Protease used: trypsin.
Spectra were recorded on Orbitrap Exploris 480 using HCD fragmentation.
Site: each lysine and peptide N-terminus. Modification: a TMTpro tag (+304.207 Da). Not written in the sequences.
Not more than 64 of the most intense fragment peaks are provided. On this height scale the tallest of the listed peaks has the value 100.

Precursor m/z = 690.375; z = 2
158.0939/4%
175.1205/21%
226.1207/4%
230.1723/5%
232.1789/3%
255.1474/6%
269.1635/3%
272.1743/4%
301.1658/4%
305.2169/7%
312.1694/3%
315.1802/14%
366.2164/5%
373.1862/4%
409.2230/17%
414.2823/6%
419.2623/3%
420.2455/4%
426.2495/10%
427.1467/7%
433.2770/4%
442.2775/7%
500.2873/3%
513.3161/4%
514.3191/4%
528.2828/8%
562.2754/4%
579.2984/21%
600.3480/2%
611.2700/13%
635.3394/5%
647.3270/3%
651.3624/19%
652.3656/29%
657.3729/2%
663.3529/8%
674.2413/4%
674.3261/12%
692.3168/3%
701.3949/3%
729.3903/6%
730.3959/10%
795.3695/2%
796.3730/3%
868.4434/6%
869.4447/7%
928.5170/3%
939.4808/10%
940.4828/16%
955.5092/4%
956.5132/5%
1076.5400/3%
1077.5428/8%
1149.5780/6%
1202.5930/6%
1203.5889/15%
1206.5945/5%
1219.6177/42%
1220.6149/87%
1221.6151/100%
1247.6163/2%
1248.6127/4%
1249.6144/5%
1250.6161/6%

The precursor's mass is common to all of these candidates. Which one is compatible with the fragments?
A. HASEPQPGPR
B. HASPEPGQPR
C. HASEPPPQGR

HASEPQPGPR, candidate A. Per candidate, the matched b and y ions number 8 for A, 5 for B and 6 for C.

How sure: 99%
Assigned peaks:
mz,ion
175.12,y1
272.17,y2
426.25,y4
651.36,y6
442.28,b1
513.32,b2
600.35,b3
729.39,b4
158.09,y1-NH3
255.15,y2-NH3
312.17,y3-NH3
409.22,y4-NH3
414.28,a1
701.39,a4
305.22,cleaved tag